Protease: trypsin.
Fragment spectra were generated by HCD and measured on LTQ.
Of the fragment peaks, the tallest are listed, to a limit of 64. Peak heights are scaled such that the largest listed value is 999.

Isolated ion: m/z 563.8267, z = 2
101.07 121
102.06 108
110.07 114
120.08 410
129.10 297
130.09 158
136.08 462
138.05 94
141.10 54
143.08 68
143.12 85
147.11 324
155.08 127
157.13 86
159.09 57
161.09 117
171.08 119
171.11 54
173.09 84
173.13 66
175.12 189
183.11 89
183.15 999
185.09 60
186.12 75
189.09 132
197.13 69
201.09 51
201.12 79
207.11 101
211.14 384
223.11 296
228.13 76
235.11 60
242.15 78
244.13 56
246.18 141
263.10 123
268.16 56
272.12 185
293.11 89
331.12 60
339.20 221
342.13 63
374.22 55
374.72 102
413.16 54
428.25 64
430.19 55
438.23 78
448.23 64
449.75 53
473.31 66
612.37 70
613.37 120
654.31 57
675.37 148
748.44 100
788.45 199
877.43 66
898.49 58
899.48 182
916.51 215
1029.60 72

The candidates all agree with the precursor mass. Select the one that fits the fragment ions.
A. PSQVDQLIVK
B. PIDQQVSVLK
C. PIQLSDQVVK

C: PIQLSDQVVK.

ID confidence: 0.95
Peaks accounted for: 183.15 -> a2, 211.14 -> b2, 147.11 -> y1, 129.10 -> y1-H2O, 339.20 -> b3, 916.51 -> y8, 788.45 -> y7, 899.48 -> y8-NH3, 130.09 -> y1-NH3, 675.37 -> y6, 246.18 -> y2, 101.07 -> Q immonium, 1029.60 -> y9, 473.31 -> y4, 331.12 -> internal SDQ, 898.49 -> y8-H2O, 430.19 -> internal SDQV, 449.75 -> y8-H2O++